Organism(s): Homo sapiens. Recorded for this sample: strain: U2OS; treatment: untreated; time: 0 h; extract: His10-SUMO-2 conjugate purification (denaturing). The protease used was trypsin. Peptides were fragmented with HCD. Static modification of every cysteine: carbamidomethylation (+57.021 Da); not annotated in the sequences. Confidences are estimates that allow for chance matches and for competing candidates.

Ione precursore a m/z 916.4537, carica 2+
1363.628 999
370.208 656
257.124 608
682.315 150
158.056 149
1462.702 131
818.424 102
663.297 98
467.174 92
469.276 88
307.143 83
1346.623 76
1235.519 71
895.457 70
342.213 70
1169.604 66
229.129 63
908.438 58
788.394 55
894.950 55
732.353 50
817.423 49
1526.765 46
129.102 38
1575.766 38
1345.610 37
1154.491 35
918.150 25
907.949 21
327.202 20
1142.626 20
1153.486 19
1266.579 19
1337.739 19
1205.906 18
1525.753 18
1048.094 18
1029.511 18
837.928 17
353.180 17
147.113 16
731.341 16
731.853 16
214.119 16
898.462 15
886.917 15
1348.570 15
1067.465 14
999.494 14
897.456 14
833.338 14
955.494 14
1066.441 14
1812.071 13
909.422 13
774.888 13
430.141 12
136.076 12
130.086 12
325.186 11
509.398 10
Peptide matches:
1. (+43.01)-NVLVPLSRSCPVCCK - confident
Formula: C75H130N24O23S3; Monoisotopic mass: 1830.8903 Da; Intensity explained: 78%; Backbone bonds with an ion: 10 of 14; From protein: Zinc finger protein 800 (ZNF800, Q2TB10); Residues: 280-294; Species: Homo sapiens; Measured neutral mass: 1830.893 Da
Peaks accounted for:
m/z 129.102: y1-H2O
m/z 130.086: y1-NH3
m/z 147.113: y1
m/z 158.056: b1
m/z 229.129: a2
m/z 257.124: b2
m/z 307.143: y2
m/z 342.213: a3
m/z 353.180: b3-NH3
m/z 370.208: b3
m/z 467.174: y3
m/z 469.276: b4
m/z 663.297: y5
m/z 682.315: y11^2+
m/z 731.853: y12^2+
m/z 788.394: y13^2+
m/z 837.928: y14^2+
m/z 907.949: precursor-NH3^2+
m/z 1153.486: y9
m/z 1169.604: b10
m/z 1266.579: y10
m/z 1345.610: y11-H2O
m/z 1363.628: y11
m/z 1462.702: y12
m/z 1525.753: b13
m/z 1575.766: y13